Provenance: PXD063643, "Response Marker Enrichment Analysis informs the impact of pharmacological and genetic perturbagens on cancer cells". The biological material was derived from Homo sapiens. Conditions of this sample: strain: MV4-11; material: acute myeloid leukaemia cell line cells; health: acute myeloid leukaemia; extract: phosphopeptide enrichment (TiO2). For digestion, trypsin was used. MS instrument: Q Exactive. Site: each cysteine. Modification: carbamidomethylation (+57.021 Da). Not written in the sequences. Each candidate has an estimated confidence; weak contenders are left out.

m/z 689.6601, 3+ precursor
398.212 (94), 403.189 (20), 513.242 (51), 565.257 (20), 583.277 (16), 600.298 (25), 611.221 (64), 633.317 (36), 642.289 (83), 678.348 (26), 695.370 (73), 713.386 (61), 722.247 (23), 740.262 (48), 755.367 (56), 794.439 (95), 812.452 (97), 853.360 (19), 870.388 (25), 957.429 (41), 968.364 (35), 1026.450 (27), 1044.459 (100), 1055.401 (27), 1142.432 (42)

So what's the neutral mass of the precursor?
M = (m/z − 1.00728) × 3 = 2065.958 Da.

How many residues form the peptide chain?
A total of 18 residues.

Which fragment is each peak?
611.221 y5+, 740.262 y6+ +E, 853.360 y7+ +L, 968.364 y8+ +D, 1055.401 y9+ +S, 1142.432 y10+ +S, 600.298 b5+, 713.386 b6+ +L, 812.452 b7+ +V, 398.212 y4-H3PO4+, 513.242 y5-H3PO4+, 642.289 y6-H3PO4+, 722.247 y6-H2O+, 755.367 y7-H3PO4+, 870.388 y8-H3PO4+, 957.429 y9-H3PO4+, 1044.459 y10-H3PO4+, 583.277 b5-NH3+, 695.370 b6-H2O+, 794.439 b7-H2O+

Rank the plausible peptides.
QQLETLVLSSDLEDGS[Phospho]PR (0.99)